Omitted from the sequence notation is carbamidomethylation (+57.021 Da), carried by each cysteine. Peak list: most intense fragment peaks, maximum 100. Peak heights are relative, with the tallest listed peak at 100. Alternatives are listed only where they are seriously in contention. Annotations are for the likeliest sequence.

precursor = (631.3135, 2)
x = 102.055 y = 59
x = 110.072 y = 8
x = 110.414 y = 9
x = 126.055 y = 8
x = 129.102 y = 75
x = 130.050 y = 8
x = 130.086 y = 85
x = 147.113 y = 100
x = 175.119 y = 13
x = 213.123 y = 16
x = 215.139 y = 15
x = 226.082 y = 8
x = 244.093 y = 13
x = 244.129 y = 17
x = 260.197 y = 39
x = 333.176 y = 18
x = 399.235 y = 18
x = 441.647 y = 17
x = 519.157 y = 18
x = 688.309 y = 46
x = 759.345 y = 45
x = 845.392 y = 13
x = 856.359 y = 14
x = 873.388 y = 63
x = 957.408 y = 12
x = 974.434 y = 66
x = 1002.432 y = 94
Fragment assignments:
147.113: y1+
260.197: y2+
399.235: b3+
688.309: b5+
759.345: b6+
873.388: b7+
1002.432: b8+
129.102: y1-H2O+
130.086: y1-NH3+
974.434: y8-H2O+
856.359: b7-NH3+
845.392: a7+
226.082: int. NE-H2O
244.093: int. NE
102.055: immonium E
Candidates, best first:
* RLECEANEIK - 0.99
Mods: only the fixed ones; Chemical formula: C51H88N16O19S; Monoisotopic mass: 1260.6132 Da; Precursor mass error: -0.6 ppm; Matched intensity: 82%; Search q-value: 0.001; Stretches of unproven order: R1-E3, C4-E5

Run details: The sample was prepared from Rattus norvegicus. The sample: method: nanoLC-MS/MS, data-dependent acquisition, label-free. The digestion used trypsin.